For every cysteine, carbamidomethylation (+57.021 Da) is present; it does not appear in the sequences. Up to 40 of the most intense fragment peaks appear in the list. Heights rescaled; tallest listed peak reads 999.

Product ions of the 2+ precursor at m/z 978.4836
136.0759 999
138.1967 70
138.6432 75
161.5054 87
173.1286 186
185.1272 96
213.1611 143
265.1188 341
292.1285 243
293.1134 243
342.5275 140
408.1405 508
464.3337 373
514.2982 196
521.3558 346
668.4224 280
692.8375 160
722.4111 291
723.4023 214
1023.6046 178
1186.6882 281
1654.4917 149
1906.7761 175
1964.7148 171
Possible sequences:
  YEDAYQYQNIFGPLVK(+8) (0.90)
PTMs: a heavy SILAC label on K16 | Molecular formula: C86[13C]6H130N18[15N]2O27 | Calculated monoisotopic mass: 1954.9556 Da | Share of listed intensity explained: 66% | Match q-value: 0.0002 | Source protein: Regulator of nonsense transcripts 1 (UPF1, Q92900) | Taxon: Homo sapiens
Ion assignments: imm. Y 136.0759, b3 408.1405, y4 464.3337, y5 521.3558, a2 265.1188, y10 1186.6882, y6 668.4224, internal-YQ 292.1285, b2 293.1134, y9 1023.6046, internal-LV 213.1611

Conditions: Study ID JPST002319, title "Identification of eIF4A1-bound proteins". This sample is of Homo sapiens origin. Recorded for this sample: strain: HEK293; material: cells; extract: streptavidin pulldown; silac mix: light naive cells vs heavy SBP-tagged eIF4A1-expressing cells. enzyme=trypsin. The mass spectrometer was Q Exactive.